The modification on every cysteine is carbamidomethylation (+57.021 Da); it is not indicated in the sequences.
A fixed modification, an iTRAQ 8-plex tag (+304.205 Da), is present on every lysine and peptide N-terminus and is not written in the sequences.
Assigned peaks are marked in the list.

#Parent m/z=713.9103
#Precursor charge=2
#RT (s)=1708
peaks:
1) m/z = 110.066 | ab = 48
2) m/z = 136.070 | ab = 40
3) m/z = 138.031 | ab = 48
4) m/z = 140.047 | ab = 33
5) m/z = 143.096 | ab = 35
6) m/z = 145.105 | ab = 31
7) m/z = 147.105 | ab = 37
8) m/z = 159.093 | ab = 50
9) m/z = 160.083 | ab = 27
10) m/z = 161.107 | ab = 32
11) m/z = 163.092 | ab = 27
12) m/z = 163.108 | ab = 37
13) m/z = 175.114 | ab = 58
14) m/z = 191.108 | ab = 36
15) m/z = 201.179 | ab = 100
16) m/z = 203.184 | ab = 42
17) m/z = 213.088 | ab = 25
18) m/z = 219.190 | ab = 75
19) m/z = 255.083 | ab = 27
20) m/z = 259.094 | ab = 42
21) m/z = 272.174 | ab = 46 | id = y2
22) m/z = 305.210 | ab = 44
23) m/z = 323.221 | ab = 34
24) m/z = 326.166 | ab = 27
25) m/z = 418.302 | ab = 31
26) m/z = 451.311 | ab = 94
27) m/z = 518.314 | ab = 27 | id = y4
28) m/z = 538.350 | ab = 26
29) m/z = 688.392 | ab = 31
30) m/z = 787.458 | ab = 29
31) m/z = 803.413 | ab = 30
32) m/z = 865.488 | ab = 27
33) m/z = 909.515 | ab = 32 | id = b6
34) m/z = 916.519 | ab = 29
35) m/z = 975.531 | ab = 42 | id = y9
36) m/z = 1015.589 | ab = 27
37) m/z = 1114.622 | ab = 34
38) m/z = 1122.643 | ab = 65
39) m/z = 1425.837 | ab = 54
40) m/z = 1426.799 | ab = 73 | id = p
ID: FGSEAIFVPR - 0.90
Mods: only the fixed ones; Chemical formula: C60[13C]7H103N16[15N]O17; Calculated mass: 1425.7923 Da; Error: +9.6 ppm; Explained intensity: 13%; Cleavages seen: 3 of 9; Organism: Arachis hypogaea

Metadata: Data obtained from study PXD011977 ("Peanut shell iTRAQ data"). Taxonomy: Arachis hypogaea. Recorded for this sample: run type: fraction series; material: shell; extract: high-pH reversed-phase peptide fraction; itraq channels: mixed treatment conditions. Protease for the digest: trypsin. Spectrometer: TripleTOF 5600.